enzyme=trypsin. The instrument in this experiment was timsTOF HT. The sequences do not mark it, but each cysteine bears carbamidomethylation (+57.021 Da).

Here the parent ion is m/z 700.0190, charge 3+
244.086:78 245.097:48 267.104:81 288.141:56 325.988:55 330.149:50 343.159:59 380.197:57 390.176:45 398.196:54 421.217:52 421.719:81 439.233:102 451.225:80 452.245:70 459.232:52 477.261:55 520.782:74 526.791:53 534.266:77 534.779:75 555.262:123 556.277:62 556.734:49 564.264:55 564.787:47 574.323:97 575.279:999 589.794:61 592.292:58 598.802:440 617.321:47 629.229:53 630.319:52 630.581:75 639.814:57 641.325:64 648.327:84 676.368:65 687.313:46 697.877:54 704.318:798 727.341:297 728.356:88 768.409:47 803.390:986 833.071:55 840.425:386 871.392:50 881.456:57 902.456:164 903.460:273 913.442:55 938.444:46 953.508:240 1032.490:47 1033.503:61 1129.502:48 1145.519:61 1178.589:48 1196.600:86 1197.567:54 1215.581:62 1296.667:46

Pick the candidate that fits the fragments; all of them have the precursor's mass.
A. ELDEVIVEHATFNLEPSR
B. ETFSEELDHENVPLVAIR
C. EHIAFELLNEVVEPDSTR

C fits best.

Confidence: 99%
Assigned peaks: b2 = 267.104 | y5²⁺ = 288.141 | internal NEV = 343.159 | b3 = 380.197 | b4 = 451.225 | b8²⁺ = 477.261 | y10-H2O²⁺ = 564.264 | y5 = 575.279 | b10-H2O²⁺ = 589.794 | b10²⁺ = 598.802 | b11-NH3²⁺ = 639.814 | b11²⁺ = 648.327 | b12²⁺ = 697.877 | y6 = 704.318 | b6 = 727.341 | y7 = 803.390 | b7 = 840.425 | y8 = 902.456 | b8 = 953.508 | b10-H2O = 1178.589 | b10 = 1196.600